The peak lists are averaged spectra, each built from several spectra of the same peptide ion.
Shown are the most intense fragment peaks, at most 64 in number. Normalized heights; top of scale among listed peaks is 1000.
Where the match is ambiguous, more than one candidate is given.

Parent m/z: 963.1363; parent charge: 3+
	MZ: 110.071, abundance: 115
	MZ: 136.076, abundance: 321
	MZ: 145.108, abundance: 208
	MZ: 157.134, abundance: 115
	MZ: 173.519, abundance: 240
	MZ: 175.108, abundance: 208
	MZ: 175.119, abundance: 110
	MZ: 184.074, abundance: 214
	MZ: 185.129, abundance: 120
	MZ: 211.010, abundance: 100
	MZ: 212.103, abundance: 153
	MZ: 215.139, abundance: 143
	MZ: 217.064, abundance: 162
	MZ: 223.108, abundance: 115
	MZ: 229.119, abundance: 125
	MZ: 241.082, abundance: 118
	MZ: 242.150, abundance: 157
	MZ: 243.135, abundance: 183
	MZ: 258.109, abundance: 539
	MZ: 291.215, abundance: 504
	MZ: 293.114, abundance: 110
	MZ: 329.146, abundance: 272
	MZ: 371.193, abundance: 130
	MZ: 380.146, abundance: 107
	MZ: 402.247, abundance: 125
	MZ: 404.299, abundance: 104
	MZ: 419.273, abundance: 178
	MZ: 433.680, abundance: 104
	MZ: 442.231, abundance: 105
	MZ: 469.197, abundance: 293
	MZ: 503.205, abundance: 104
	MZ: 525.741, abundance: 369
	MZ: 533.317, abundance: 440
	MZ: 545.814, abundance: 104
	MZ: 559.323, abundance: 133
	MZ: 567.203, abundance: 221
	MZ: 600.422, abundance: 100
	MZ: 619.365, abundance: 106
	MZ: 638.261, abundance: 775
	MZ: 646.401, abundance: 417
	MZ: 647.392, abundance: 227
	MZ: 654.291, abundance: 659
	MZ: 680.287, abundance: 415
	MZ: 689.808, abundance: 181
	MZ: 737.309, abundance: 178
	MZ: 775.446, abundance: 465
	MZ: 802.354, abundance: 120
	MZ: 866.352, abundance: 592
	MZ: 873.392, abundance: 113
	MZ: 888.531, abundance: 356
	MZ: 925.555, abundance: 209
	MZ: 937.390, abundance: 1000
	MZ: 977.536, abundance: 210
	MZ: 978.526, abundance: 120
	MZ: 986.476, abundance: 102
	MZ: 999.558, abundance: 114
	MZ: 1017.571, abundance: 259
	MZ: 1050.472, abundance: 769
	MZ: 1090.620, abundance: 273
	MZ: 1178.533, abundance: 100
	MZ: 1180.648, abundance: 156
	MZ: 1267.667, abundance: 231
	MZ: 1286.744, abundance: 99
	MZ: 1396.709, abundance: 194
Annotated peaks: 291.22 = y1+; 419.27 = y2+; 533.32 = y3+; 646.40 = y4+; 775.45 = y5+; 888.53 = y6+; 1017.57 = y7+; 1267.67 = y9+; 1396.71 = y10+; 567.20 = b3+; 680.29 = b4+; 737.31 = b5+; 866.35 = b6+; 937.39 = b7+; 1050.47 = b8+; 1178.53 = b9+; 402.25 = y2-NH3+; 999.56 = y7-H2O+; 503.21 = b3-CH4SO+; 802.35 = b6-CH4SO+; 873.39 = b7-CH4SO+; 986.48 = b8-CH4SO+; 157.13 = int. AI-CO; 185.13 = int. AI; 215.14 = int. IE-CO; 229.12 = int. DI; 242.15 = int. IQ; 243.14 = int. IE; 258.11 = int. QE; 293.11 = int. YE; 329.15 = int. QEA; 371.19 = int. IQE; 380.15 = int. ESY; 442.23 = int. EAIQ; 136.08 = Y immonium; 145.11 = tag ion
Potential peptides:
  (+144.10)-M(+15.99)C(+57.02)DIGEAIQEAIESYEIELNQK(+144.10) - very high, 99%
Modifications: an iTRAQ 4-plex tag on the N-terminus, oxidation on M1, carbamidomethylation on C2 and an iTRAQ 4-plex tag on K22
Elemental formula: C117[13C]6H199N29[15N]2O44S2
Calculated monoisotopic mass: 2886.3871 Da

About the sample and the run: Sample: Plasmodium falciparum. Fragmentation type: HCD.